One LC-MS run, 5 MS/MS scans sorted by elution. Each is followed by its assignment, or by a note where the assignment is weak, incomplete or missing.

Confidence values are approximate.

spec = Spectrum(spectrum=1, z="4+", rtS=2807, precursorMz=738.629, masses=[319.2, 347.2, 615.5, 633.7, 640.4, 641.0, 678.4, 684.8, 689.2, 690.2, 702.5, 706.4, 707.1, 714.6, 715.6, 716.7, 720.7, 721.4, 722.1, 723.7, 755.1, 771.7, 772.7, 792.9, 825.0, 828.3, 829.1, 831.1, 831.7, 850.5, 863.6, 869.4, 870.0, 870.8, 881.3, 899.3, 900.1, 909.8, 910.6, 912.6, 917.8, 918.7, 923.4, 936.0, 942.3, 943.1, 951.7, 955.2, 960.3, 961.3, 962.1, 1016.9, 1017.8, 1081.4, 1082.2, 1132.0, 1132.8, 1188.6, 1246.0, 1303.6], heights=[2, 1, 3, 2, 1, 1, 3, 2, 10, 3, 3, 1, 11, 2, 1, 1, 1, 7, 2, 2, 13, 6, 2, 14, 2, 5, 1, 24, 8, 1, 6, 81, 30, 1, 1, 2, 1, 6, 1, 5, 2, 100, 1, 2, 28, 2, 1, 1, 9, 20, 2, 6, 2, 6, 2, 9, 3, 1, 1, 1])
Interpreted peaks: 615.5 = y5 | 714.6 = y6 | 771.7 = y12++ | 828.3 = y13++ | 909.8 = y14++ | 960.3 = y15++ | 1016.9 = y16++ | 678.4 = y16+++ | 1081.4 = y17++ | 721.4 = y17+++ | 1132.0 = y18++ | 755.1 = y18+++ | 792.9 = y19+++ | 831.1 = y20+++ | 869.4 = y21+++ | 942.3 = y23+++ | 961.3 = y24+++ | 319.2 = a4 | 715.6 = y6 isotope
ID: AGAFDDLTELTYLYLDH[Carbamidomethyl]NKVTELPR
Probability: 55%
Not ruled out: AGAFDDLTELTYLYLD[Carbamidomethyl]HNKVTELPR [10%]; AGAFDDLTELTYLYLDHNK[Carbamidomethyl]VTELPR [5%]
Same sequence; the site is what is uncertain.
Observed mass: 2950.487 Da

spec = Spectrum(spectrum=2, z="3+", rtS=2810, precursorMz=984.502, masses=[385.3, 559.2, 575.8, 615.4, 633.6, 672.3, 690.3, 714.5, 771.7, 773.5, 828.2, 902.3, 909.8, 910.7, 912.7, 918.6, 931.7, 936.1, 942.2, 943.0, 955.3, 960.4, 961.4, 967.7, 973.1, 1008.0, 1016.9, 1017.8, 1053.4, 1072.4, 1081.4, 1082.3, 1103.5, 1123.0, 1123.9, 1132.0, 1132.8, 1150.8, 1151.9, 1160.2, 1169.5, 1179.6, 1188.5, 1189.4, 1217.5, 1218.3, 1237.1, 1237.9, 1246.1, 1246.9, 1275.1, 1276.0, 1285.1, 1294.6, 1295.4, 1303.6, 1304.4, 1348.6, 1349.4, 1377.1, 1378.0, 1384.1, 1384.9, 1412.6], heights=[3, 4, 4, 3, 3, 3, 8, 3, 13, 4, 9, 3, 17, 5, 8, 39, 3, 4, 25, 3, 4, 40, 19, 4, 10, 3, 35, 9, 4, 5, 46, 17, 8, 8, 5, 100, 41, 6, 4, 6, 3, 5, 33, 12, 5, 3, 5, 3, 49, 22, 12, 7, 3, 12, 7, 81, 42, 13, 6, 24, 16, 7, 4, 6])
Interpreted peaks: 385.3 = y3 | 615.4 = y5 | 714.5 = y6 | 1150.8 = y9 | 771.7 = y12++ | 828.2 = y13++ | 909.8 = y14++ | 960.4 = y15++ | 1016.9 = y16++ | 1081.4 = y17++ | 1132.0 = y18++ | 1188.5 = y19++ | 1246.1 = y20++ | 1303.6 = y21++ | 1377.1 = y22++ | 918.6 = y22+++ | 942.2 = y23+++ | 690.3 = b7 | 559.2 = b6-H2O | 902.3 = b9-H2O | 1275.1 = b22-H2O++ | 1294.6 = y21-H2O++ or y21-NH3++ | 1151.9 = y9 isotope
ID: AGAFDDLTELTYLYLDH[Carbamidomethyl]NKVTELPR
Probability: 70%
Observed mass: 2950.484 Da

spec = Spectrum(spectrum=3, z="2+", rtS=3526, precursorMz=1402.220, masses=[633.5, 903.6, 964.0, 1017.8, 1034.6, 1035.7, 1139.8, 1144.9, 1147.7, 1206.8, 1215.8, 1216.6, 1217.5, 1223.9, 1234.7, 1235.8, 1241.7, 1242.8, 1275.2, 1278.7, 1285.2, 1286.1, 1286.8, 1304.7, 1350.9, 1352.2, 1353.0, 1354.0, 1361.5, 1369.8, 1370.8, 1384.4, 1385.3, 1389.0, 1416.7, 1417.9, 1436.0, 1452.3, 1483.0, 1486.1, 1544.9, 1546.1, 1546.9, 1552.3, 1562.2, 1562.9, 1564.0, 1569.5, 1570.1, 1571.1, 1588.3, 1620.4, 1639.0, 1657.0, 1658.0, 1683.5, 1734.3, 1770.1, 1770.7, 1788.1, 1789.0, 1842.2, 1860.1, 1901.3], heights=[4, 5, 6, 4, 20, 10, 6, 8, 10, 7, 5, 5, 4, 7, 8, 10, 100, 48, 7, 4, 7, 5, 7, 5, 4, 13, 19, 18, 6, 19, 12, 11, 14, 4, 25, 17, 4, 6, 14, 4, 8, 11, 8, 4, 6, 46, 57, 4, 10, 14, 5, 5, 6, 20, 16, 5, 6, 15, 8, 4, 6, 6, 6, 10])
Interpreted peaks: 903.6 = y8 | 1144.9 = y11 | 1241.7 = y12 | 1369.8 = y13 | 1483.0 = y14 | 1570.1 = y15 | 1657.0 = y16 | 1770.1 = y17 | 633.5 = b4 | 1034.6 = b8 | 1147.7 = b9 | 1234.7 = b10 | 1562.9 = b13 | 1788.1 = b16 | 1901.3 = b17 | 1639.0 = y16-H2O | 1304.7 = b11-NH3 | 1417.9 = b12-NH3 | 1544.9 = b13-H2O | 1206.8 = a10 | 1035.7 = b8 isotope | 1242.8 = y12 isotope | 1370.8 = y13 isotope | 1658.0 = y16 isotope
ID: [Carbamidomethyl]-WLYLSENALSSLQPGALDDVENLAK
Probability: 35%
Observed mass: 2802.425 Da

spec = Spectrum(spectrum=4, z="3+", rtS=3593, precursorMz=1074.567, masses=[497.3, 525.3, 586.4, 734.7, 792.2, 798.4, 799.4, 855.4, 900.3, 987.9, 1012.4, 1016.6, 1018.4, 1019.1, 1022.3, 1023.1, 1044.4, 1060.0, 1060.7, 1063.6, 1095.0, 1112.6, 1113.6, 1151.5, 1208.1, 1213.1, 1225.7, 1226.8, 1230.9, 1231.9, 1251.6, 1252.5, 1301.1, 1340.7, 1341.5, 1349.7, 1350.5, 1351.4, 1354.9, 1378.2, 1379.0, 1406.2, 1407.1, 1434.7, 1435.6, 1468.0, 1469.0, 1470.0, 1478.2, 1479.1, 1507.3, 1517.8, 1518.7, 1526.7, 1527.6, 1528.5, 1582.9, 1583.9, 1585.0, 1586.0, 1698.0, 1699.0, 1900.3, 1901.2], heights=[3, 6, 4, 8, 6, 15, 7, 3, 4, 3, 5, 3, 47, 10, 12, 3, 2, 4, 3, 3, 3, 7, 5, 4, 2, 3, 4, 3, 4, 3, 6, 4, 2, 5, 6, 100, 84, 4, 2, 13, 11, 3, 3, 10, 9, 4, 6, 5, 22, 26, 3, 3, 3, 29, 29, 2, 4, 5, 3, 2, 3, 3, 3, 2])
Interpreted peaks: 1434.7 = y28++ | 1478.2 = y29++ | 1526.7 = y30++
ID: AVPSEFAN[Deamidated]GLSPTPVNGGALDLTSSHAEKIIK
Probability: 40%
Not ruled out: AVPSEFANGLSPTPVN[Deamidated]GGALDLTSSHAEKIIK [25%]
Same sequence; the site is what is uncertain.
Observed mass: 3220.679 Da

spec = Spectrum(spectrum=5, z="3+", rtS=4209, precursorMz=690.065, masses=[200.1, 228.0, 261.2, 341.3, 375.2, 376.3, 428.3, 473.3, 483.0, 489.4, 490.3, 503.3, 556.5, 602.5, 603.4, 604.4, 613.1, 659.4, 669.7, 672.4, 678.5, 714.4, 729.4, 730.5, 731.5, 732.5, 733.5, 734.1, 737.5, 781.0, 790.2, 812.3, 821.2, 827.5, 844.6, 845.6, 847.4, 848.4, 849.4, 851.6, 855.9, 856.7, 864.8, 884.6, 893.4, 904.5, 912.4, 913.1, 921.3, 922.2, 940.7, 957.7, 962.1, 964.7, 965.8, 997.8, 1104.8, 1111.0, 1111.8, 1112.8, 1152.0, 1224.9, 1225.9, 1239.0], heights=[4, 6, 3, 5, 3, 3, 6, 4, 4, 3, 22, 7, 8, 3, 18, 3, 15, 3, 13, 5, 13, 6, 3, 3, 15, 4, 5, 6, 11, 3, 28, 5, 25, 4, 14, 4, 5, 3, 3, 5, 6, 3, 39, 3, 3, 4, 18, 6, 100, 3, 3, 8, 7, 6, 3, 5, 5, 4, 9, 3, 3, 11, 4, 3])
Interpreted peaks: none made
ID: not identified
Observed mass: 2067.173 Da

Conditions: Organism of origin: Homo sapiens. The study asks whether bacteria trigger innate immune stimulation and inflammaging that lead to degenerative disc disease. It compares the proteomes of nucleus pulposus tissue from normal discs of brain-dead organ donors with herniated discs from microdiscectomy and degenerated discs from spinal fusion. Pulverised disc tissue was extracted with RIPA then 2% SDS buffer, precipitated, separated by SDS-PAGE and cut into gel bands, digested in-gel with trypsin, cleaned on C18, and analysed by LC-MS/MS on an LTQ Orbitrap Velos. Sample details: clinical group: normal disc. Protease for the digest: trypsin. The instrument in this experiment was LTQ Orbitrap Velos; ions were fragmented by CID. Low-resolution MS/MS; allow 0.5 m/z on fragment masses.